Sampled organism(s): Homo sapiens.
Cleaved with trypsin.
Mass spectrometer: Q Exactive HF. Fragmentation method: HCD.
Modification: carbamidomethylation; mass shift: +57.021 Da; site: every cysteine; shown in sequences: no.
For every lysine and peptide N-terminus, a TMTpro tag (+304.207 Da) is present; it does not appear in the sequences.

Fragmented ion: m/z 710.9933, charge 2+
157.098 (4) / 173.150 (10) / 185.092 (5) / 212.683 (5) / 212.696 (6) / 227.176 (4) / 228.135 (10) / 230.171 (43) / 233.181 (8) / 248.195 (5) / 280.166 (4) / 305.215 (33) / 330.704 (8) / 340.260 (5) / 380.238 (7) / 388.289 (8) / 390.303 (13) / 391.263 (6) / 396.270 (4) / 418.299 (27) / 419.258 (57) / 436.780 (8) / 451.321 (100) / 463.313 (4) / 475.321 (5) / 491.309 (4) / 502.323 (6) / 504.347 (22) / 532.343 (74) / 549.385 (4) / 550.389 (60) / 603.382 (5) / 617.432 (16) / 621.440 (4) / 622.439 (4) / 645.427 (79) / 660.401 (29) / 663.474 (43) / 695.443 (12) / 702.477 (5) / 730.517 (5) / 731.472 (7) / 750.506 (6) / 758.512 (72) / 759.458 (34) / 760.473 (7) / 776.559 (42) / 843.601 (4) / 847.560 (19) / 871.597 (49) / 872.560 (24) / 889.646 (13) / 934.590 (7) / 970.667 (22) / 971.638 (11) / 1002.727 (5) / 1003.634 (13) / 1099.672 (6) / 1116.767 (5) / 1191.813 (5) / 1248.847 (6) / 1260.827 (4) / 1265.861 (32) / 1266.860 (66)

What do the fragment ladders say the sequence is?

The precursor has m/z 710.9933 and charge 2+, which gives a neutral mass of 1419.972 Da.

y series, read from the C-terminus, beginning at water plus a proton (19.018):
y1 451.321: +432.303 = K(+304.21)
y2 550.389: +99.068 = V
y3 663.474: +113.085 = L/I
y4 776.559: +113.085 = L/I
y5 889.646: +113.087 = L/I
y6 1002.727: +113.081 = L/I
The last y ion falls 418.25 short of MH+, which corresponds to N with the terminal +304.21

The b-ion series, read from the N-terminus, with a start of 1.007 (one proton):
b1 419.258: +418.251 = N with the terminal +304.21
b2 532.343: +113.085 = L/I
b3 645.427: +113.084 = L/I
b4 758.512: +113.085 = L/I
b5 871.597: +113.085 = L/I
b6 970.667: +99.070 = V
Mass difference, last b ion to MH+ minus H2O: 432.30 = K(+304.21)

Peptide match NLILLVK; calc. mass 1419.967 Da. Note that the steps do not separate L from I.

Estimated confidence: confident
Explained peaks: 227.176: int. LI | 305.215: whole tag | 340.260: int. LIL | 391.263: a(1) | 419.258: b(1) | 451.321: y(1) | 504.347: a(2) | 532.343: b(2) | 550.389: y(2) | 617.432: a(3) | 645.427: b(3) | 663.474: y(3) | 702.477: parent-NH3++ | 730.517: a(4) | 758.512: b(4) | 776.559: y(4) | 843.601: a(5) | 871.597: b(5) | 889.646: y(5) | 970.667: b(6) | 1002.727: y(6)